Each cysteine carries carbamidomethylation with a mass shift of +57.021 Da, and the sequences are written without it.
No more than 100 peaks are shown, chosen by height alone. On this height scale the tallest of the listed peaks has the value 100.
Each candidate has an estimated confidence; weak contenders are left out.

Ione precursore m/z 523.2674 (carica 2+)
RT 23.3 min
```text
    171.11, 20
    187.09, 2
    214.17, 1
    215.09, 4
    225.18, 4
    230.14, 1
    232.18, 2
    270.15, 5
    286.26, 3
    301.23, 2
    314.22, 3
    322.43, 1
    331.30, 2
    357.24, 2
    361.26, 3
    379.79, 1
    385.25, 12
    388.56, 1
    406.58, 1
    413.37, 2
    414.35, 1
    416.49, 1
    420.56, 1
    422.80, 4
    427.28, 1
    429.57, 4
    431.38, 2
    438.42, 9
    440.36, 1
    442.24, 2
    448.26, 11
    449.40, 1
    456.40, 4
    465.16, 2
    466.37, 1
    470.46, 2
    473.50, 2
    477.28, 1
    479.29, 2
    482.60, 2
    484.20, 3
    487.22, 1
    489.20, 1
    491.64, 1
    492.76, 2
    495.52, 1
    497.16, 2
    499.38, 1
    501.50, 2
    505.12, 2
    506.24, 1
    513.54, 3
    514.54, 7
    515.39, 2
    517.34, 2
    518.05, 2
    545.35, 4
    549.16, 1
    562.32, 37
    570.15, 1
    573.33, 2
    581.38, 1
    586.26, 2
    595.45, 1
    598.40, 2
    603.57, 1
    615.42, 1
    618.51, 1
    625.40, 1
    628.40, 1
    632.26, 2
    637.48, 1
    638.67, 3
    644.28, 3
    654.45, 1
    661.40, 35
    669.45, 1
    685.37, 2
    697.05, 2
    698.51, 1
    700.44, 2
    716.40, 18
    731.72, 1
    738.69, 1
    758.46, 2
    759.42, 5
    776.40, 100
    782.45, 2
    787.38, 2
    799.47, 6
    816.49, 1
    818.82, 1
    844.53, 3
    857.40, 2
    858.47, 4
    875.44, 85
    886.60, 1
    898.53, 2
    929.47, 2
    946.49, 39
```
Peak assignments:
- 171.11: b2
- 215.09: y2-NH3
- 232.18: y2
- 270.15: b3
- 331.30: y6++
- 361.26: y3
- 385.25: b4
- 438.42: y8++
- 448.26: y4
- 449.40: y4 13C
- 456.40: a5
- 484.20: b5
- 545.35: y5-NH3
- 562.32: y5
- 644.28: y6-NH3
- 661.40: y6
- 759.42: y7-NH3
- 776.40: y7
- 858.47: y8-NH3
- 875.44: y8
- 929.47: y9-NH3
- 946.49: y9
Interpretation: VAVDVNSEGR - very strong, 99%
PTMs: none
Elemental formula: C42H72N14O17
Theoretical neutral mass: 1044.5200 Da
Explained intensity: 71%
Precursor neutral mass: 1044.520 Da
Order not fixed by the main ion series: G9-R10

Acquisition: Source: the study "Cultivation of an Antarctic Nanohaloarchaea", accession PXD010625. Sample conditions: run type: fraction series; organism: Candidatus Nanohaloarchaeum antarcticus with Halorubrum lacusprofundi (enrichment co-culture); material: cells (whole cell protein extract); extract: SDS-PAGE gel slice, in-gel trypsin digest; fraction: gel slice 95-175 kDa. The proteins underwent trypsin digestion. MS/MS acquired on Orbitrap Fusion Lumos. Fragment m/z values are accurate only to about 0.5.